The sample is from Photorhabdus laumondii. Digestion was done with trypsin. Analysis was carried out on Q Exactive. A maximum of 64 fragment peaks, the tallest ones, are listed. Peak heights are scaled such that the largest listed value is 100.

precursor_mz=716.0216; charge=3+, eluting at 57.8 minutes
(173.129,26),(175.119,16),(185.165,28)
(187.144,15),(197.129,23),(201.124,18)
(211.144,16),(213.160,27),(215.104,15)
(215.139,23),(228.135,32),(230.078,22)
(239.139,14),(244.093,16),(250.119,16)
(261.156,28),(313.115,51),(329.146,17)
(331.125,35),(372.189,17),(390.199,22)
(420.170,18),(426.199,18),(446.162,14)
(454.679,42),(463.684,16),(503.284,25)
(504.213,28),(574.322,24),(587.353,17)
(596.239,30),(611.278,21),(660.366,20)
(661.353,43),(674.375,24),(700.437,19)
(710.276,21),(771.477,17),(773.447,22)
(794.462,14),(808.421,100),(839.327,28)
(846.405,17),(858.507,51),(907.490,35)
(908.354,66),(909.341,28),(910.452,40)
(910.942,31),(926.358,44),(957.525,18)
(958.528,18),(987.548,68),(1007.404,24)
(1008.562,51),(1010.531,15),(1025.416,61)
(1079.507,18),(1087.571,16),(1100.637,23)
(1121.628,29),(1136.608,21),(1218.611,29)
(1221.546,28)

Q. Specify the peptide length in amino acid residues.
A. The peptide is 19 residues long.

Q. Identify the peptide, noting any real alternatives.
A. HSNEQNESVLTVFSAIENK [0.99]

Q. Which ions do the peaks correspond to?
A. [(808.421, "y7"), (908.354, "b8-18"), (1025.416, "b9"), (313.115, "SNE-18 internal"), (926.358, "b8"), (661.353, "y6"), (454.679, "b8-18^2"), (907.490, "y8"), (331.125, "SNE internal"), (596.239, "b5"), (1121.628, "y10"), (839.327, "b7"), (1221.546, "b11-18"), (261.156, "y2"), (909.341, "b8-17"), (504.213, "b9-18^2"), (185.165, "VL-28 internal"), (213.160, "VL internal"), (173.129, "TV-28 internal"), (503.284, "y4"), (574.322, "y5"), (1007.404, "b9-18"), (197.129, "LT-18 internal"), (215.139, "LT internal"), (390.199, "y3"), (611.278, "b11-18^2"), (710.276, "b6"), (201.124, "TV internal"), (420.170, "b7^2"), (372.189, "y3-18"), (244.093, "NE internal"), (463.684, "b8^2"), (187.144, "LT-28 internal")]

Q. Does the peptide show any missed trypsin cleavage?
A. No.

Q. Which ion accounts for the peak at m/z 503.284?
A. The signal at m/z 503.284 is annotated y4: the last 4 residues (IENK), charge 1+.

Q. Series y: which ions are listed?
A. y2, y3, y4, y5, y6, y7, y8 and y10.

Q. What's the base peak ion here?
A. Peak at m/z 808.421, assigned y7: the last 7 residues (FSAIENK), charge 1+.